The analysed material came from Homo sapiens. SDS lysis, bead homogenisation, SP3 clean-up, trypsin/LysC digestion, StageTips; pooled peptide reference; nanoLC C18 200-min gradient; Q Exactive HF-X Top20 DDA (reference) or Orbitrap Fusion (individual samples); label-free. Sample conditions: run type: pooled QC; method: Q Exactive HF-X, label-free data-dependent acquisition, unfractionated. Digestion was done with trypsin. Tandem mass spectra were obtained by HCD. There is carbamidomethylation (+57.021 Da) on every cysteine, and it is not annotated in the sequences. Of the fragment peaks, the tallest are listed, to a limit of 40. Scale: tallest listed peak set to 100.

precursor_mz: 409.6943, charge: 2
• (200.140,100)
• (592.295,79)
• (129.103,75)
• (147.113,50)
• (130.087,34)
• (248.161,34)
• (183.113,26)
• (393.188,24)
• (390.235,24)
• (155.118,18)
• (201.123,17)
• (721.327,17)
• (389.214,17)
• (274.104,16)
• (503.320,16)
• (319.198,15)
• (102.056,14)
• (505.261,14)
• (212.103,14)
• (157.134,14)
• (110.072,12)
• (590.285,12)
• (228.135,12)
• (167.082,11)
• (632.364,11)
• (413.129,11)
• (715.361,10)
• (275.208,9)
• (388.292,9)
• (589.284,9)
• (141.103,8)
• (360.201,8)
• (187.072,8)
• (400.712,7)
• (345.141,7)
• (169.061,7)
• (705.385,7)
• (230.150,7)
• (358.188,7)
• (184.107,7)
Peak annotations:
129.10: y1-H2O
130.09: y1-NH3
147.11: y1
184.11: a2
200.14: y2-H2O
201.12: y2-NH3
212.10: b2
389.21: y5
721.33: y7
Proposed sequence: PNW(diox)GGGAK
Assignment confidence: 90%
PTMs: dioxidation on W3
Chemical formula: C35H51N11O12
Theoretical neutral mass: 817.3719 Da
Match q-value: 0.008
Protein: Cysteine and glycine-rich protein 3 (CSRP3, P50461)
Taxon: Homo sapiens
Observed mass: 817.374 Da
Residues the ladder does not order: G4-A7